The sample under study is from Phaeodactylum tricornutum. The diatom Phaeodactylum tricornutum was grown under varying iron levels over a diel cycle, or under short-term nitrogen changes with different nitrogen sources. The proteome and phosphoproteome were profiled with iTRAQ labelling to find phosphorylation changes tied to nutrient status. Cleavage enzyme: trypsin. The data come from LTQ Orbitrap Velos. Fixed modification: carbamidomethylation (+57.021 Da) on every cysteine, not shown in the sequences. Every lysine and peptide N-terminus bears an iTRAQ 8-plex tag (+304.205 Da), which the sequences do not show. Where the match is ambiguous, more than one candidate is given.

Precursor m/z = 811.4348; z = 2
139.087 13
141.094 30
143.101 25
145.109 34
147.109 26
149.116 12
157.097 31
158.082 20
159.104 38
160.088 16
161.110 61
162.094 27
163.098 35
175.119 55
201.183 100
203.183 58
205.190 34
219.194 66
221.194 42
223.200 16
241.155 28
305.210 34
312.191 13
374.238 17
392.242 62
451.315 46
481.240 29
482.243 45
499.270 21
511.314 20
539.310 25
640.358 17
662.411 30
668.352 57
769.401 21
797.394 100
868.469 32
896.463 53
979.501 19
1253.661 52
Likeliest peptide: SFEEVM(ox)QK (0.99)
PTMs: oxidation on M6 | Precursor error: -5.7 ppm | Explained intensity: 35% | Cleavages seen: 6 of 7 | Taxon: Phaeodactylum tricornutum | Neutral mass: 1620.855 Da
Assigned peaks:
451.315: y1
392.242: b1
539.310: b2
668.352: b3
797.394: b4
896.463: b5
662.411: y3-CH4SO
979.501: b6-CH4SO
511.314: a2
640.358: a3
769.401: a4
868.469: a5
305.210: tag ion